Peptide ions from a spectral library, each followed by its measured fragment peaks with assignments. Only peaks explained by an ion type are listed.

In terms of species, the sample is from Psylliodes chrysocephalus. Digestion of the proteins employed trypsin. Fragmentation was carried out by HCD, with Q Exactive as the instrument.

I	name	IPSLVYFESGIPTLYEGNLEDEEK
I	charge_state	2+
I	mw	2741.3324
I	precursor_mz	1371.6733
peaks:
(211.144 | 300) "b2"
(276.156 | 218) "y2"
(280.166 | 972) "b3-H2O"
(298.176 | 1819) "b3"
(383.265 | 620) "a4"
(387.187 | 277) "y3-H2O"
(393.249 | 401) "b4-H2O"
(397.245 | 2524) "internal PSLV"
(405.198 | 268) "y3"
(411.260 | 1157) "b4"
(482.334 | 1149) "a5"
(492.319 | 246) "b5-H2O"
(510.329 | 2162) "b5"
(520.224 | 646) "y4"
(560.309 | 1321) "internal PSLVY"
(645.400 | 521) "a6"
(649.266 | 594) "y5"
(673.393 | 1064) "b6"
(707.377 | 908) "internal PSLVYF"
(762.352 | 505) "y6"
(820.461 | 611) "b7"
(876.391 | 312) "y7"
(933.416 | 1641) "y8"
(949.503 | 925) "b8"
(1018.521 | 293) "b9-H2O"
(1036.535 | 245) "b9"
(1062.458 | 1115) "y9"
(1065.559 | 427) "a10"
(1075.546 | 743) "b10-H2O"
(1093.557 | 2073) "b10"
(1178.645 | 624) "a11"
(1188.630 | 352) "b11-H2O"
(1206.641 | 1820) "b11"
(1225.521 | 1558) "y10"
(1338.606 | 588) "y11"
(1439.659 | 279) "y12"
(1518.696 | 673) "y13-H2O"
(1536.708 | 10000) "y13"
(1649.790 | 532) "y14"
(1706.809 | 1196) "y15"
(1793.851 | 1488) "y16"
(1904.874 | 235) "y17-H2O"
(1922.890 | 881) "y17"
(2069.954 | 1091) "y18"
(2233.019 | 1115) "y19"
Certainty: confident

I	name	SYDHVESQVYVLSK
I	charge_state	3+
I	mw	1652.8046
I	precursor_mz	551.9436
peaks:
(129.102 | 3479) "y1-H2O"
(130.087 | 2450) "y1-NH3"
(136.076 | 7174) "immonium Y"
(147.113 | 3892) "y1"
(201.124 | 1399) "internal LS"
(216.098 | 2703) "internal SQ"
(216.133 | 1346) "y2-H2O"
(223.108 | 8684) "a2"
(234.145 | 6446) "y2"
(235.145 | 3248) "internal VY-CO"
(251.103 | 1366) "b2"
(253.093 | 2714) "internal DH"
(263.140 | 3517) "internal VY"
(347.229 | 8001) "y3"
(352.161 | 1830) "internal DHV"
(362.208 | 1331) "internal VYV"
(446.298 | 4139) "y4"
(503.189 | 2676) "b4"
(602.256 | 3126) "b5"
(609.361 | 10000) "y5"
(708.430 | 4386) "y6"
(731.298 | 4639) "b6"
(818.329 | 1784) "b7"
(928.389 | 3251) "b8-H2O"
(946.390 | 3009) "b8"
Certainty: confident

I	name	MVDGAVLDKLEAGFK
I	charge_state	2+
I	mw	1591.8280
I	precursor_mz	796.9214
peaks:
(120.081 | 2531) "immonium F"
(129.102 | 3324) "y1-H2O"
(130.086 | 1177) "y1-NH3"
(147.113 | 1934) "y1"
(201.123 | 2599) "internal LD-CO"
(203.121 | 10000) "a2"
(228.134 | 865) "internal GAV"
(229.118 | 3312) "internal LD"
(231.116 | 3141) "b2"
(244.093 | 3544) "internal DGA"
(294.181 | 1113) "y2"
(328.186 | 2680) "internal VLD"
(343.161 | 2639) "internal VDGA"
(346.143 | 1332) "b3"
(351.203 | 1155) "y3"
(403.160 | 1040) "b4"
(422.240 | 2576) "y4"
(446.205 | 1123) "a5"
(474.202 | 3654) "b5"
(551.283 | 988) "y5"
(560.323 | 1563) "y10(2+)"
(573.269 | 1248) "b6"
(595.836 | 617) "y11(2+)"
(624.353 | 3936) "y12(2+)"
(664.364 | 1411) "y6"
(681.866 | 4349) "y13(2+)"
(731.401 | 2047) "y14(2+)"
(787.914 | 833) "prec-H2O(2+)"
(792.460 | 1971) "y7"
(907.489 | 3346) "y8"
(1020.572 | 6165) "y9"
(1119.637 | 3670) "y10"
(1171.609 | 927) "b11"
(1247.689 | 1572) "y12"
(1362.728 | 4532) "y13"
Certainty: confident

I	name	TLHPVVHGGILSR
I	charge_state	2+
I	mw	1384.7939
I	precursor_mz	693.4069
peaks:
(110.072 | 5510) "immonium H"
(175.119 | 588) "y1"
(187.144 | 464) "a2"
(197.128 | 368) "b2-H2O"
(215.138 | 331) "b2"
(223.155 | 435) "internal LH-CO"
(235.119 | 606) "internal HP"
(251.150 | 1720) "internal LH"
(334.188 | 1164) "b3-H2O"
(352.198 | 7846) "b3"
(419.748 | 372) "y8(2+)"
(517.810 | 3242) "y10(2+)"
(577.334 | 2905) "y11-H2O(2+)"
(586.338 | 3816) "y11(2+)"
(602.364 | 807) "y6"
(739.422 | 1366) "y7"
(838.490 | 895) "y8"
(937.566 | 689) "y9"
(1034.610 | 10000) "y10"
Certainty: confident

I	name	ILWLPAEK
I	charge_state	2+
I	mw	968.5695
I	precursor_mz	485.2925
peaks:
(70.066 | 421) "immonium P"
(84.045 | 493) "immonium E-H2O"
(84.081 | 274) "immonium K-NH3"
(86.097 | 10000) "immonium L/I"
(129.102 | 414) "y1-H2O"
(141.102 | 225) "internal PA-CO"
(147.113 | 555) "y1"
(159.091 | 2197) "immonium W"
(169.097 | 307) "internal PA"
(199.180 | 7144) "a2"
(227.175 | 2076) "b2"
(258.144 | 300) "y2-H2O"
(272.176 | 775) "internal LW-CO"
(276.156 | 444) "y2"
(298.140 | 969) "internal PAE"
(300.170 | 927) "internal LW"
(347.191 | 215) "y3"
(363.696 | 372) "y6-NH3(2+)"
(413.255 | 306) "b3"
(426.233 | 228) "y4-H2O"
(444.245 | 6553) "y4"
(557.331 | 1349) "y5"
(743.408 | 2379) "y6"
(856.488 | 424) "y7"
Certainty: confident